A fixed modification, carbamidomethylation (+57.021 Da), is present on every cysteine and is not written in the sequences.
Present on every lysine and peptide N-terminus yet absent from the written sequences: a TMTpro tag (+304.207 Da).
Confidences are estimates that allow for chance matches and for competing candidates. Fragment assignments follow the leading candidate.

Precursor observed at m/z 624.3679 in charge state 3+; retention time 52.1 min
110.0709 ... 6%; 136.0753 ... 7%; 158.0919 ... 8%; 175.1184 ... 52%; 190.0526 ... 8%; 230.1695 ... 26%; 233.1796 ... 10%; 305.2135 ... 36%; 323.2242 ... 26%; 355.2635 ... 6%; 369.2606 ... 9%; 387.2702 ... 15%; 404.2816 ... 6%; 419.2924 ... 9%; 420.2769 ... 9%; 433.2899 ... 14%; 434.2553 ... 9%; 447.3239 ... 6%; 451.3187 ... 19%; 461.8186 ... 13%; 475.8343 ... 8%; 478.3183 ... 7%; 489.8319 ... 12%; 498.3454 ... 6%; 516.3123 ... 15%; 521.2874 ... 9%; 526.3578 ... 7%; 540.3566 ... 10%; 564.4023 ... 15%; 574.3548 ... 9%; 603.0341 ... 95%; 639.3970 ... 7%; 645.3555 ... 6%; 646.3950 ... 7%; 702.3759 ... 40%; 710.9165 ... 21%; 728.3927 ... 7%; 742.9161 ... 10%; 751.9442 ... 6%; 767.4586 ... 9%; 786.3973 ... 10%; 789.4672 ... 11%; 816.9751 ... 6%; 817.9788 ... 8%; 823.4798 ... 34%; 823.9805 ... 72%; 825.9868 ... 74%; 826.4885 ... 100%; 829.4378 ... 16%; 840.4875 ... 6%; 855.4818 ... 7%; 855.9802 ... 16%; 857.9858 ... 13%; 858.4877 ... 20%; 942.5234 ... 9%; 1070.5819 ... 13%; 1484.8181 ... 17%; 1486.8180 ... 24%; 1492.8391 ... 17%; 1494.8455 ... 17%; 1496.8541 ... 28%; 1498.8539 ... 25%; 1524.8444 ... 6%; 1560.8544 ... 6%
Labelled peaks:
y1 +R	175.1184
y3 +LV	387.2702
y4 +E	516.3123
y5 +E	645.3555
b1^2 +K	369.2606
b2^2 +Q	433.2899
b3^2 +I	489.8319
b4^2 +T	540.3566
b7 +M(+15.99)EE	1484.8181
b7^2	742.9161
y1-NH3	158.0919
y6-CH4SO	728.3927
y7-CH4SO	829.4378
y8-CH4SO	942.5234
y9-CH4SO	1070.5819
p-CH4SO^3	603.0341
whole tag	305.2135
Best match: KQITM(+15.99)EELVR
Posterior probability: 0.90
Modified residues: oxidation on M5 | Elemental formula: C69[13C]14H145N17[15N]4O24S | Theoretical neutral mass: 1870.0843 Da | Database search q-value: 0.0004 | From protein: Plectin (PLEC, Q15149) | Protein positions: 4027-4036 | Species: Homo sapiens | Observed mass: 1870.082 Da | Residues whose order the peaks leave open: L8-V9

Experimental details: Derived from Homo sapiens. The digesting enzyme was trypsin. MS/MS on Orbitrap Exploris 480, fragmentation by HCD.